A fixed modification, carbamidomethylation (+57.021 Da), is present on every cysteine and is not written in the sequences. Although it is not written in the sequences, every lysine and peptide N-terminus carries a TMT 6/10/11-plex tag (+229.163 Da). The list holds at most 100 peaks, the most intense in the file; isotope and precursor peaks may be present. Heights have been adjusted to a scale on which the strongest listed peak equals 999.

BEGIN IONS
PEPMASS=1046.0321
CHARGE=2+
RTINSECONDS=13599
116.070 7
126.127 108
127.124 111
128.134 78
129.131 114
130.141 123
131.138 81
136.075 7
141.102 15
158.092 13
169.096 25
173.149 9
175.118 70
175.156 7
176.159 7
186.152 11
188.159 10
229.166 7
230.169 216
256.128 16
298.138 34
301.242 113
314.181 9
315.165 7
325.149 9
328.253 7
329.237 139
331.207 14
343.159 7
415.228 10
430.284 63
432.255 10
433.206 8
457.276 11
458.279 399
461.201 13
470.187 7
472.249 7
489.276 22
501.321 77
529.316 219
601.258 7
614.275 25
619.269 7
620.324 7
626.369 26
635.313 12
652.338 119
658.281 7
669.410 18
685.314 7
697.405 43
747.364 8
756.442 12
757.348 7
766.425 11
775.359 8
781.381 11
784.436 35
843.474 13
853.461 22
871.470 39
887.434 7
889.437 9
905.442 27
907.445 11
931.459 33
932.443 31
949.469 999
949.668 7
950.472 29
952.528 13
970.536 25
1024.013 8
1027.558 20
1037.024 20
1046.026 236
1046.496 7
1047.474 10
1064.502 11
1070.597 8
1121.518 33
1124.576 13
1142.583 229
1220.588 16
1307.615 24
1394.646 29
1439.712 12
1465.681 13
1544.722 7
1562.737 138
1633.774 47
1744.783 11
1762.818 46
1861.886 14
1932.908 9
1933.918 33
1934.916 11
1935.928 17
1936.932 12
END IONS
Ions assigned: y1+ +R = 175.118, y3+ +GV = 331.207, y4+ +T = 432.255, y5+ +G = 489.276, y6+ +Y = 652.338, y7+ +E = 781.381, y9+ +PA = 949.469, y10+ +D = 1064.502, y11+ +G = 1121.518, y12+ +V = 1220.588, y13+ +S = 1307.615, y14+ +S = 1394.646, y15+ +A = 1465.681, y16+ +P = 1562.737, y17+ +A = 1633.774, y18+ +E = 1762.818, b1+ +V = 329.237, b2+ +E = 458.279, b3+ +A = 529.316, b4+ +P = 626.369, b5+ +A = 697.405, b6+ +S = 784.436, b7+ +S = 871.470, b8+ +V = 970.536, b9+ +G = 1027.558, b10+ +D = 1142.583, b13+ +PAE = 1439.712, y1-NH3+ = 158.092, y3-NH3+ = 314.181, y4-NH3+ = 415.228, y5-NH3+ = 472.249, y6-NH3+ = 635.313, y9-H2O+ = 931.459, y9-NH3+ = 932.443, y16-H2O+ = 1544.722, b6-H2O+ = 766.425, b7-H2O+ = 853.461, b8-H2O+ = 952.528, b10-H2O+ = 1124.576, a1+ = 301.242, a2+ = 430.284, a3+ = 501.321, a5+ = 669.410, a6+ = 756.442, a7+ = 843.474, prec-H2O++ = 1037.024, prec++ = 1046.026, internal AP-CO = 141.102, internal AP = 169.096, internal PAS = 256.128, internal EAP = 298.138, internal GTGV = 315.165, internal PASS = 343.159, internal PAEY = 461.201, internal PAEYGT = 619.269, imm. Y = 136.075, whole tag = 230.169, reporter = 126.127, reporter = 127.124, reporter = 128.134, reporter = 129.131, reporter = 130.141, reporter = 131.138, y9+ isotope = 950.472
Plausible peptides:
#1 VEAPASSVGDPAEYGTGVR - 99%
Formula: C87[13C]4H144N23[15N]O32
Share of listed intensity explained: 92%
Taxon: Chlamydomonas reinhardtii
Observed mass: 2090.050 Da
Order not shown by the fragments: P11-A12, G17-V18

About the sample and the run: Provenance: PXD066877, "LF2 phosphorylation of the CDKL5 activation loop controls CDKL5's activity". The biological material was derived from Chlamydomonas reinhardtii. The sample: method: TMT 6-plex, Q Exactive Plus. The digest was prepared with trypsin. Note that fragmentation was by HCD.